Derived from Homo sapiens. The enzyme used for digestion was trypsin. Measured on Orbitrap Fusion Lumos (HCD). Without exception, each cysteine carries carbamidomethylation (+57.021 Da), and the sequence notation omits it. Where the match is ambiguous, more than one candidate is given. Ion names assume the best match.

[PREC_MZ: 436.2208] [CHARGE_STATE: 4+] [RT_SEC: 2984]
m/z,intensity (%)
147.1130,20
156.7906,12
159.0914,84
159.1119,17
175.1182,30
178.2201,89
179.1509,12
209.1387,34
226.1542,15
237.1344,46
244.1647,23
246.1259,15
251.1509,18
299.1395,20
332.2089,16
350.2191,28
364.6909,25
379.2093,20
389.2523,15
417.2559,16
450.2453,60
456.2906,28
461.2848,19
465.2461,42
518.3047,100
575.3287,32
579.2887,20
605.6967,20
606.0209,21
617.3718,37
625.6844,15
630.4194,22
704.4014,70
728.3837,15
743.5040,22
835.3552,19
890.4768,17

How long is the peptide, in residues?
Its length is 14 residues.

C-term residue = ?
Arginine (R).

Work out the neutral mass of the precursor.
The m/z less the proton mass (1.00728), all multiplied by 4, is 1740.854 Da.

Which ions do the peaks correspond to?
y1 175.1182 | y2 417.2559 | y3 518.3047 | y4 617.3718 | y5 704.4014 | y6 890.4768 | b2 237.1344 | b3 350.2191 | b4 465.2461 | b5 579.2887 | b3-H2O 332.2089 | b8-NH3 835.3552 | a2 209.1387 | imm. W 159.0914

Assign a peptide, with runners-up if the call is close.
HVLDNSGEWSVTK(+114.04)R
Confidence: 99%

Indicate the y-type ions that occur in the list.
y1, y2, y3, y4, y5 and y6.

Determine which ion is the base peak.
What appears at m/z 518.3047 is y3, namely the last 3 residues (TKR), charge 1+.

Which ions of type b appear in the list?
b2, b3, b4 and b5.

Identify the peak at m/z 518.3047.
m/z 518.3047 = y3; the last 3 residues (TKR), charge 1+.